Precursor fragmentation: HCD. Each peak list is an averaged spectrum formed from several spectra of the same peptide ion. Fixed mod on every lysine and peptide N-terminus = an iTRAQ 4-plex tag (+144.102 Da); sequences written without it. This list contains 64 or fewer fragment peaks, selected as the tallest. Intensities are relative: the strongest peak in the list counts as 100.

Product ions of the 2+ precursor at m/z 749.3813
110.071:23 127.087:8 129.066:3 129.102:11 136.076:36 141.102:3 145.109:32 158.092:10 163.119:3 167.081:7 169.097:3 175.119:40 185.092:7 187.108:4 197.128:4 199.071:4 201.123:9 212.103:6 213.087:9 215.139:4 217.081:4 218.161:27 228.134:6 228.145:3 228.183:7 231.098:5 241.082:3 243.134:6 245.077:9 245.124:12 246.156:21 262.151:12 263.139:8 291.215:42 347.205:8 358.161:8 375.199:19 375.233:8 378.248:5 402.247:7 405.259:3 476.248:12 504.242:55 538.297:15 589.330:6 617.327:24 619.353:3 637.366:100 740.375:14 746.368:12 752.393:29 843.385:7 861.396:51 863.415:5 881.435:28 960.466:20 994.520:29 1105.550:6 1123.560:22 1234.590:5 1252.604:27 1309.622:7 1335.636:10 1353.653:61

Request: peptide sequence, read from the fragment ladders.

The precursor is at m/z 749.3813, its charge is 2+, and its neutral mass is 1496.748 Da.

From a start of water plus a proton (19.018), the y ions read from the C-terminal end:
y1 175.119: +156.101 = R
y2 262.151: +87.032 = S
y3 375.233: +113.082 = L/I
y4 538.297: +163.064 = Y
y5 637.366: +99.069 = V
y6 752.393: +115.027 = D
y7 881.435: +129.042 = E
y8 994.520: +113.085 = L/I
y10 1252.604: +258.084 = a mass that would fit E + E
Delta mass, final y ion to intact peptide (MH+): 245.15 = T with the terminal +144.10

b series from the N-terminal end, starting value H+ (1.007):
b1 246.156: +245.149 = T with the terminal +144.10
b2 375.199: +129.043 = E
b3 504.242: +129.043 = E
b4 617.327: +113.085 = L/I
b5 746.368: +129.041 = E
b6 861.396: +115.028 = D
b7 960.466: +99.070 = V

TEELEDVYISR is the matched peptide, and its calculated mass is 1496.748 Da. The masses do not tell L from I, so that choice is not read from the ladders.

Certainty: near certain
Explained peaks: 136.08 (imm Y) | 145.11 (intact tag) | 158.09 (y1-NH3) | 175.12 (y1) | 201.12 (internal IS) | 215.14 (internal EL-CO) | 217.08 (internal ED-CO) | 218.16 (a1) | 243.13 (internal EL) | 245.08 (internal ED) | 245.12 (y2-NH3) | 246.16 (b1) | 262.15 (y2) | 263.14 (internal VY) | 347.21 (a2) | 358.16 (internal LED) | 375.20 (b2) | 375.23 (y3) | 476.25 (a3) | 504.24 (b3) | 538.30 (y4) | 589.33 (a4) | 617.33 (b4) | 619.35 (y5-H2O) | 637.37 (y5) | 740.38 (precursor-H2O++) | 746.37 (b5) | 752.39 (y6) | 843.39 (b6-H2O) | 861.40 (b6) | 881.44 (y7) | 960.47 (b7) | 994.52 (y8) | 1234.59 (y10-H2O) | 1252.60 (y10)